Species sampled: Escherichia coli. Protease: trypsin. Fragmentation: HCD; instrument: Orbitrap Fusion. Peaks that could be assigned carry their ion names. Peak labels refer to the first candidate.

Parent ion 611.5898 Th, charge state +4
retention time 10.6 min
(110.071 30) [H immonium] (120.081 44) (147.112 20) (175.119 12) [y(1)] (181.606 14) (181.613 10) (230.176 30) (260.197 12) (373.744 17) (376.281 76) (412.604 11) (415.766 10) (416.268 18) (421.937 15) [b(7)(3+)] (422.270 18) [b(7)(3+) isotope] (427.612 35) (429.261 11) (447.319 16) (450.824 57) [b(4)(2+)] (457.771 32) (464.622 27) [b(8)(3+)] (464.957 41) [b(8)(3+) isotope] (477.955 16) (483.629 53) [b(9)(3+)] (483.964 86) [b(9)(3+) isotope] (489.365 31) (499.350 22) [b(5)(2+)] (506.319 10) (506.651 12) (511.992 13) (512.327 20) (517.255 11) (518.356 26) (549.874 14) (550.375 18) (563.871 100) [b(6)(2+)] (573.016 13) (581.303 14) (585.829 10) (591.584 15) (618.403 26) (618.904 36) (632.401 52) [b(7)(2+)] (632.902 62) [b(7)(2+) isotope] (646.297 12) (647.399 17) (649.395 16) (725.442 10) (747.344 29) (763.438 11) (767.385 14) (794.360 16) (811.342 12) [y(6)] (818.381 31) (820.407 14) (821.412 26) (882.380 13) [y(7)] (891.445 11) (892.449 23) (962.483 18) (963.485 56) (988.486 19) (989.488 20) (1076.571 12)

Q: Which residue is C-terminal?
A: Arginine (R)

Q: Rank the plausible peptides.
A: (+229.16)-SLLK(+229.16)PEHQGLATEVM(+15.99)C(+57.02)R
Probability: 99%

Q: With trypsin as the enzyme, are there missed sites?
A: None present.

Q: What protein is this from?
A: Selenide, water dikinase (selD, P66794), residues 192 to 208.

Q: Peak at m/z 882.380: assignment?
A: m/z 882.380 represents y(7), namely the last 7 residues (ATEVMCR), charge 1+.